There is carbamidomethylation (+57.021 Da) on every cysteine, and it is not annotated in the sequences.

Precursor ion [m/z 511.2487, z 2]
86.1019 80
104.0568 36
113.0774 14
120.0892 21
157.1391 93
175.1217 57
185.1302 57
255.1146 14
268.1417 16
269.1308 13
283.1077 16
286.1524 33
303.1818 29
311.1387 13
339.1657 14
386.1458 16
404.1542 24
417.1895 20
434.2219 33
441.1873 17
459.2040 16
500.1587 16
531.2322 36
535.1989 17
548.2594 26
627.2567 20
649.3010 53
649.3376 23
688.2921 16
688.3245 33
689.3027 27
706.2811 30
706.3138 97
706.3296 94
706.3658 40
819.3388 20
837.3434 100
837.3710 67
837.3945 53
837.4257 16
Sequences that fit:
* ALMGTNMQR | 99%
Molecular formula: C40H72N14O13S2
Theoretical neutral mass: 1020.4845 Da
Precursor mass error: -1.6 ppm
Intensity explained: 40%
Bonds covered: 7 of 8
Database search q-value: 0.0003
Taxon: Helicobacter pylori
Observed mass: 1020.483 Da
Residues the ladder does not order: A1-L2
Peak annotations:
mz,ion
175.12,y1
303.18,y2
434.22,y3
548.26,y4
649.30,y5
706.33,y6
837.37,y7
185.13,b2
286.15,y2-NH3
417.19,y3-NH3
531.23,y4-NH3
688.32,y6-H2O
689.30,y6-NH3

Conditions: Conditions of this sample: organism: Helicobacter pylori. Digested with trypsin.